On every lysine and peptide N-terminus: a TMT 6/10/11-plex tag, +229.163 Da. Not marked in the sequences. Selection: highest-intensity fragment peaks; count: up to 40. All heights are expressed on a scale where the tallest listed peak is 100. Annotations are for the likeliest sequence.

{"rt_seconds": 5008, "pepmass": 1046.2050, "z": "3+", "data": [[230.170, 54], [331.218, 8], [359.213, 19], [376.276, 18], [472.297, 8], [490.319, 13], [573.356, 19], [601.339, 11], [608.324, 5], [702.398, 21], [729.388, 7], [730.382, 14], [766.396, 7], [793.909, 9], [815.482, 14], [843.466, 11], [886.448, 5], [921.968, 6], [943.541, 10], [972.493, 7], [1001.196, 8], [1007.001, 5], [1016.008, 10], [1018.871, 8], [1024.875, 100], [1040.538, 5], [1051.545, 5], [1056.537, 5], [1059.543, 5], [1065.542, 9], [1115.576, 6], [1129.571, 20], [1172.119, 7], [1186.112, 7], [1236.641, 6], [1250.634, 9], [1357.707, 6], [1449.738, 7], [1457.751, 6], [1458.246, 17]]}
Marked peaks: 376.276 y1 | 490.319 y2 | 766.396 y4 | 359.213 b1 | 472.297 b2 | 601.339 b3 | 730.382 b4 | 843.466 b5 | 1059.543 b7 | 608.324 b8 2+ | 729.388 b10 2+ | 793.909 b11 2+ | 886.448 b14 2+ | 921.968 b15 2+ | 972.493 b16 2+ | 1016.008 b17 2+ | 1065.542 b18 2+ | 1129.571 b19 2+ | 1186.112 b20 2+ | 1250.634 b21 2+ | 573.356 y3-CH4SO | 702.398 y4-CH4SO | 815.482 y5-CH4SO | 943.541 y6-CH4SO | 1007.001 b17-H2O 2+ | 1056.537 b18-H2O 2+ | 331.218 a1 | 1024.875 parent-CH4SO 3+ | 1040.538 parent-NH3 3+ | 230.170 whole tag
Sequences that fit: {"ELEEISERLEEAGGATSVQIEM(ox)NK": "confident, 99%"}
PTMs: oxidation on M22; Chemical formula: C126[13C]8H224N32[15N]2O49S; Theoretical neutral mass: 3135.6011 Da; Precursor mass error: -2.5 ppm; Matched intensity: 85%; Backbone bonds with an ion: 19 of 23; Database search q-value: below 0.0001; Taxon: Equus caballus; Order not shown by the fragments: S6-E7, L9-E10, A12-G14

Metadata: Sample species: Equus caballus. The digestion used trypsin. Analysis was carried out on Q Exactive HF.